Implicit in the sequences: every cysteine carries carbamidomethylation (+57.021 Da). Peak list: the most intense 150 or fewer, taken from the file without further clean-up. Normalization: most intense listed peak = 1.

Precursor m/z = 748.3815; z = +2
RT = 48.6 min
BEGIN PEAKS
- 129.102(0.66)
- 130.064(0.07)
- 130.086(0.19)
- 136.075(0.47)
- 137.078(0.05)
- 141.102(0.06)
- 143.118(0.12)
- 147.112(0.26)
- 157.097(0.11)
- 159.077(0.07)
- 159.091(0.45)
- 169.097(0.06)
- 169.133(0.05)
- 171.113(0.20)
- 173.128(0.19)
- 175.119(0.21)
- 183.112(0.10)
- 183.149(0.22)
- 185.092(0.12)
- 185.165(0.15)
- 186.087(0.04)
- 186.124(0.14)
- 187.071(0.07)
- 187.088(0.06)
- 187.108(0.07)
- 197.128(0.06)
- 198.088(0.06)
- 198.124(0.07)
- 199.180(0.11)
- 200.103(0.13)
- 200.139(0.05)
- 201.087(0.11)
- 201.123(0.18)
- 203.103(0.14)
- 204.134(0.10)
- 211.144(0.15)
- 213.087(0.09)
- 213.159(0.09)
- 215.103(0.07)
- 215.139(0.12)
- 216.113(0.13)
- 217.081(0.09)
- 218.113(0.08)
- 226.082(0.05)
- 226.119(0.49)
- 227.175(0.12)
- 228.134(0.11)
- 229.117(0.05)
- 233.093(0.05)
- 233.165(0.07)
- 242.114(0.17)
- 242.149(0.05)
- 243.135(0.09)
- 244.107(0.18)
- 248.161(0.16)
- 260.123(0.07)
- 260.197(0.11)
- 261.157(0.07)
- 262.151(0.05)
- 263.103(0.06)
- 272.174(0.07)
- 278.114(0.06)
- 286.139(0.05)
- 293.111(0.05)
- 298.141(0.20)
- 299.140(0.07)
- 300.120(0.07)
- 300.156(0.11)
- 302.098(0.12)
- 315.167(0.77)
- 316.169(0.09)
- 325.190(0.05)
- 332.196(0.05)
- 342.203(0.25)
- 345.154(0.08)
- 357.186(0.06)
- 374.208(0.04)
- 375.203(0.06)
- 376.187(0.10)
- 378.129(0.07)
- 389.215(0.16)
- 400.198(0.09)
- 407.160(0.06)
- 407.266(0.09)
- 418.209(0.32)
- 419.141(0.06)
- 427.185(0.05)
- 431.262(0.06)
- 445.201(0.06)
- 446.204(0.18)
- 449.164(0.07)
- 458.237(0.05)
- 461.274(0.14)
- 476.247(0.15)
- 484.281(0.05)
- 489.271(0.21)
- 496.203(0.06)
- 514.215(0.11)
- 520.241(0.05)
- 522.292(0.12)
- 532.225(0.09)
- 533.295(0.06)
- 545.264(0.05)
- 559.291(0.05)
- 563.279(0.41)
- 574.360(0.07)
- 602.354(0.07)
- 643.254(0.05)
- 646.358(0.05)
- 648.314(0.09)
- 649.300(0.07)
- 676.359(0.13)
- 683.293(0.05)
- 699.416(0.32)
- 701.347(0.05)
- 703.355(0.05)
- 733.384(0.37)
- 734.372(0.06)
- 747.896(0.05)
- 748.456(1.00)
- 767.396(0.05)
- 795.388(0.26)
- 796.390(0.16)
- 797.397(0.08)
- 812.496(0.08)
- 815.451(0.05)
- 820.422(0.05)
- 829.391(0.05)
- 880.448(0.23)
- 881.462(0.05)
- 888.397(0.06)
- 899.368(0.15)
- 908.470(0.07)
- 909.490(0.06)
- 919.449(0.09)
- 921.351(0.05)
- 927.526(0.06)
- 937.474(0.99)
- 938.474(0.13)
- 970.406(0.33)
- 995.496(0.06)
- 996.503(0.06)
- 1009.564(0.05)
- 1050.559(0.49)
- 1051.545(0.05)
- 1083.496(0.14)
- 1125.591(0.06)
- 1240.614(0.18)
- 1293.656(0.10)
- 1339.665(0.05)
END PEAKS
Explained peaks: 147.112 (y(1)) | 204.134 (y(2)) | 332.196 (y(3)) | 389.215 (y(4)) | 476.247 (y(5)) | 563.279 (y(6)) | 676.359 (y(7)) | 733.384 (y(8)) | 880.448 (y(9)) | 937.474 (y(10)) | 1050.559 (y(11)) | 1293.656 (y(13)) | 203.103 (b(2)) | 260.123 (b(3)) | 446.204 (b(4)) | 559.291 (b(5)) | 129.102 (y(1)-H2O) | 130.086 (y(1)-NH3) | 186.124 (y(2)-H2O) | 187.108 (y(2)-NH3) | 315.167 (y(3)-NH3) | 458.237 (y(5)-H2O) | 545.264 (y(6)-H2O) | 185.092 (b(2)-H2O) | 242.114 (b(3)-H2O) | 418.209 (a(4)) | 345.154 (TGW internal) | 375.203 (IGFG internal) | 159.091 (imm W) | 316.169 (y(3)-NH3+i) | 938.474 (y(10)+i)
Putative peptide: TTGWIGFGISSGQGK
ID confidence: 0.99
Chemical formula: C67H102N18O21
Monoisotopic mass: 1494.7467 Da
Bonds covered: 13 of 14
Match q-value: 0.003
Termini: one end was not made by the enzyme
Residues whose order the peaks leave open: none

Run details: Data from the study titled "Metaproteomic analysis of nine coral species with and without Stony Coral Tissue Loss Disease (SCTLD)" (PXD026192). Conditions of this sample: organism: Dichocoenia stokesii; material: coral nubbin (tissue with skeleton). Peptides were produced with trypsin as the protease. The measurements were made on Orbitrap Fusion Lumos.